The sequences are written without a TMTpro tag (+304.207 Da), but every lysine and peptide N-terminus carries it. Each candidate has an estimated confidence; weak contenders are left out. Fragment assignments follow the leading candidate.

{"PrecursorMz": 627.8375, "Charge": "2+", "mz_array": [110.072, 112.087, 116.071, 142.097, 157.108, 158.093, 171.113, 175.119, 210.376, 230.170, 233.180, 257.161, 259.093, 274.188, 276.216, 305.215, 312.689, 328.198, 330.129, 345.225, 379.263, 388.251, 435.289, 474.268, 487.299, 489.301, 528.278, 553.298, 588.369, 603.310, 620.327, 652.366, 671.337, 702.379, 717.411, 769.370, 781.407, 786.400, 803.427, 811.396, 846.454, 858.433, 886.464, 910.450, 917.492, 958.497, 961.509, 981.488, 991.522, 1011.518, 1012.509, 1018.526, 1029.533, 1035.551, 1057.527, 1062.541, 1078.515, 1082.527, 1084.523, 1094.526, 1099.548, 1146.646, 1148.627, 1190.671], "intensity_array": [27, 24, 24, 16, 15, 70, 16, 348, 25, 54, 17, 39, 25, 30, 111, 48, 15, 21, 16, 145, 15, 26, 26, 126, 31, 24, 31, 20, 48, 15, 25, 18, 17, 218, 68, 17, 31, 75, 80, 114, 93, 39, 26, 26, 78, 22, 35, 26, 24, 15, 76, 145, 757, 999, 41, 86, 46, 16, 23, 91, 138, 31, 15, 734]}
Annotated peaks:
175.119,y1
274.188,y2
345.225,y3
474.268,y4
603.310,y5
702.379,y6
803.427,y7
553.298,b2
652.366,b3
781.407,b4
910.450,b5
981.488,b6
157.108,y1-18
158.093,y1-17
257.161,y2-17
328.198,y3-17
786.400,y7-17
489.301,b2-64
588.369,b3-64
717.411,b4-64
846.454,b5-64
917.492,b6-64
1062.541,b7-18
330.129,int(EEA)
112.087,imm(R-17)
305.215,intact tag
Peptide candidates:
  M[Oxidation]TVEEAVR (prob. 99%)
Monoisotopic mass: 1253.6610 Da; Precursor error: -0.5 ppm; Backbone bonds with an ion: 7 of 7; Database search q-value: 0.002; Source protein: Dystonin (DST, Q03001); Species: Homo sapiens; Order not shown by the fragments: none

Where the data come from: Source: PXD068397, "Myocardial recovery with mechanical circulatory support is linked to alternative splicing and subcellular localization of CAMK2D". The sample was taken from Homo sapiens. Proteins were subjected to digestion with trypsin. Acquired on Q Exactive HF-X. These are deconvoluted peaks, so an ion of higher charge, the precursor included, can appear at its 1+ m/z.